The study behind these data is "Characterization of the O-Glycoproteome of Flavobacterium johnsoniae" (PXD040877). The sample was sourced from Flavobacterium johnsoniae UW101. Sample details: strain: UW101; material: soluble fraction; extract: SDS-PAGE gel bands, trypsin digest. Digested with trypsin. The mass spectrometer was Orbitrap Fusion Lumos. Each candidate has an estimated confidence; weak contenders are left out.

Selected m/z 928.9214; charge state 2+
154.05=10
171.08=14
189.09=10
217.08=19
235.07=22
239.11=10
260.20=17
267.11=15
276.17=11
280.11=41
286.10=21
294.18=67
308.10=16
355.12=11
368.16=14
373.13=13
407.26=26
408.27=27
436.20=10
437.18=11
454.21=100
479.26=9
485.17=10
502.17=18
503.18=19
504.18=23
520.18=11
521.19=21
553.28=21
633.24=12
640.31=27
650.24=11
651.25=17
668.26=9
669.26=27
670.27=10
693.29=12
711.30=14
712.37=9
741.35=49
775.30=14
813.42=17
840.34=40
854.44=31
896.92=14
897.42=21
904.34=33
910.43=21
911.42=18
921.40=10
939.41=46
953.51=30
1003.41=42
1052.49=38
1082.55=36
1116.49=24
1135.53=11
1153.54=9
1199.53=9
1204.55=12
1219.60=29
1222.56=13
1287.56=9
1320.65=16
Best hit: SM(+15.99)SNTTHEVITSVC(+57.02)FK, 0.99
Elemental formula: C77H125N21O28S2; Theoretical neutral mass: 1855.8444 Da; Error: -8.7 ppm; Backbone bonds with an ion: 11 of 15; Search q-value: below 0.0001; Taxon: Flavobacterium johnsoniae; Observed mass: 1855.828 Da; Order not shown by the fragments: S1-M2, S3-T5, F15-K16
Interpreted peaks:
m/z 171.08: b2-CH4SO
m/z 189.09: int. TS
m/z 235.07: b2
m/z 239.11: int. TH
m/z 267.11: int. HE
m/z 276.17: y2-H2O
m/z 280.11: int. C(+57.02)F-CO
m/z 294.18: y2
m/z 308.10: int. C(+57.02)F
m/z 368.16: int. THE
m/z 436.20: y3-H2O
m/z 437.18: y3-NH3
m/z 454.21: y3
m/z 479.26: int. HEVI
m/z 553.28: y4
m/z 640.31: y5
m/z 711.30: b7-CH4SO
m/z 741.35: y6
m/z 775.30: b7
m/z 840.34: b8-CH4SO
m/z 854.44: y7
m/z 896.92: precursor-CH4SO 2+
m/z 897.42: precursor-CH4SO 2+ isotope
m/z 904.34: b8
m/z 939.41: b9-CH4SO
m/z 953.51: y8
m/z 1003.41: b9
m/z 1052.49: b10-CH4SO
m/z 1082.55: y9
m/z 1116.49: b10
m/z 1153.54: b11-CH4SO
m/z 1199.53: b11-H2O
m/z 1219.60: y10
m/z 1320.65: y11